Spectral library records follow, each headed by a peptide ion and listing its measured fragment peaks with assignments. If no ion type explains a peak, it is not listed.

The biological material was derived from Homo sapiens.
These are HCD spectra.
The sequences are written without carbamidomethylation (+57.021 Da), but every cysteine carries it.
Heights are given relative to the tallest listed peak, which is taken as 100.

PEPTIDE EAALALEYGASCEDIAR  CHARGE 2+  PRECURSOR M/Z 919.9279
136.076 (I=34) Y immonium;
175.119 (I=34) y1;
185.128 (I=14) AL internal;
201.086 (I=17) b2;
243.133 (I=19) LE internal;
246.154 (I=8) y2;
254.112 (I=15) b3-H2O;
256.165 (I=16) AAL internal;
272.123 (I=52) b3;
314.169 (I=14) ALE internal;
327.201 (I=20) AALA internal;
357.211 (I=17) a4;
359.240 (I=16) y3;
367.195 (I=22) b4-H2O;
385.206 (I=21) b4;
428.246 (I=15) a5;
438.235 (I=26) b5-H2O;
456.242 (I=31) b5;
569.322 (I=16) b6;
698.365 (I=16) b7;
763.338 (I=14) y6;
850.371 (I=31) y7;
978.429 (I=100) y9;
1141.489 (I=71) y10;
1270.540 (I=56) y11;
1383.628 (I=35) y12;
1454.638 (I=22) y13
Match confidence: high